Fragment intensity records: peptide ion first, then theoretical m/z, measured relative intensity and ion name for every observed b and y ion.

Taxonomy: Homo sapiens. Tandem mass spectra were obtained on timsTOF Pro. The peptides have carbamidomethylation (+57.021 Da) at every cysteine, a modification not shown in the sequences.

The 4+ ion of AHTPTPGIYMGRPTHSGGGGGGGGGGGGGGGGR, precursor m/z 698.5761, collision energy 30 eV
[209.103,170] "b2" / [289.162,317] "y3" / [310.151,529] "b3" / [401.681,329] "y12 2+" / [403.205,652] "y5" / [430.192,611] "y13 2+" / [460.226,658] "y6" / [508.251,353] "b5" / [517.248,999] "y7" / [574.269,735] "y8" /
[631.291,881] "y9" / [656.280,370] "y19 2+" / [688.312,341] "y10" / [745.334,364] "y11" / [802.355,353] "y12" / [861.892,370] "y23 2+" / [916.398,500] "y14" / [938.450,382] "b19 2+" / [973.419,112] "y15" / [1008.944,241] "y25 2+" /
[1087.462,329] "y17" / [1093.996,411] "y27 2+" / [1142.523,711] "y28 2+"

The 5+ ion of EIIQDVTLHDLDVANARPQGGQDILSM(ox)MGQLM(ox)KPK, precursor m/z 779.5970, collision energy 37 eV
[244.166,644] "y2" / [356.218,223] "b3" / [372.261,619] "y3" / [409.234,726] "y7 2+" / [519.296,660] "y4" / [548.272,999] "y9 2+" / [591.788,809] "y10 2+" / [632.380,627] "y5" / [648.330,908] "y11 2+" / [746.388,586] "b13 2+" /
[760.439,479] "y6" / [817.460,83] "y7" / [948.501,182] "y8" / [952.497,454] "b17 2+" / [1093.564,875] "b20 2+" / [1182.568,495] "y10"

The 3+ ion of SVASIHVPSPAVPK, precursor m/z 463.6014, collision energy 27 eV
[244.166,999] "y2" / [258.145,442] "b3" / [298.164,617] "b6 2+" / [343.234,650] "y3" / [345.177,241] "b4" / [396.224,469] "b8 2+" / [466.272,188] "y9 2+" / [511.324,255] "y5" / [573.319,637] "b12 2+" / [595.320,141] "b6" /
[601.848,617] "y12 2+" / [695.409,543] "y7" / [794.477,429] "y8" / [931.536,67] "y9" / [975.526,650] "b10"

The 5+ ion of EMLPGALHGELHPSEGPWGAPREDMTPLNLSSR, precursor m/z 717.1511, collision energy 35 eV
[261.090,999] "b2" / [349.183,644] "y3" / [444.251,548] "y8 2+" / [462.267,666] "y4" / [471.227,621] "b4" / [528.249,318] "b5" / [576.310,733] "y5" / [599.286,533] "b6" / [689.394,703] "y6" / [758.383,629] "y13 2+" /
[786.447,326] "y7" / [799.885,377] "b15 2+" / [822.412,740] "y15 2+" / [887.495,252] "y8" / [915.452,444] "y16 2+" / [963.978,784] "y17 2+" / [992.489,621] "y18 2+" / [998.473,444] "b19 2+" / [1018.535,340] "y9" / [1057.010,792] "y19 2+" /
[1082.518,674] "b21 2+" / [1100.526,733] "y20 2+" / [1149.053,999] "y21 2+" / [1285.636,185] "b12"

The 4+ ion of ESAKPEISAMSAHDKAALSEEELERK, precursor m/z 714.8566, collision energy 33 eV
[402.217,615] "y6 2+" / [416.214,577] "b4" / [432.257,830] "y3" / [545.341,492] "y4" / [637.833,676] "y11 2+" / [642.309,553] "b6" / [674.383,407] "y5" / [755.393,384] "b7" / [759.394,323] "y13 2+" / [803.426,377] "y6" /
[827.923,999] "y14 2+" / [906.958,738] "y16 2+" / [932.468,569] "y7" / [1019.500,622] "y8" / [1108.055,745] "y20 2+" / [1132.584,77] "y9"

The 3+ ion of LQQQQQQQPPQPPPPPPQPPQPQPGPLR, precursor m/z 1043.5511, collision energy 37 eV
[626.326,725] "b5" / [801.941,354] "y15 2+" / [898.994,999] "y17 2+" / [1010.501,395] "b8" / [1086.605,443] "y10"

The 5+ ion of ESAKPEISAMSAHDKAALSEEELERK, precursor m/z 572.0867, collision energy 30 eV
[303.214,999] "y2" / [432.257,671] "y3" / [510.254,731] "y8 2+" / [545.341,537] "y4" / [566.796,432] "y9 2+" / [642.309,373] "b6" / [670.319,865] "b13 2+" / [674.383,67] "y5" / [803.426,962] "y6" / [842.425,529] "b8" /
[906.958,522] "y16 2+" / [1019.500,649] "y8" / [1051.513,574] "y19 2+" / [1132.584,186] "y9"

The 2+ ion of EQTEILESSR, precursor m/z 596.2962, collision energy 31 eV
[349.183,231] "y3" / [359.156,300] "b3" / [478.226,546] "y4" / [488.199,335] "b4" / [591.310,580] "y5" / [601.283,217] "b5" / [704.394,999] "y6" / [833.436,394] "y7" / [843.409,295] "b7" / [934.484,714] "y8"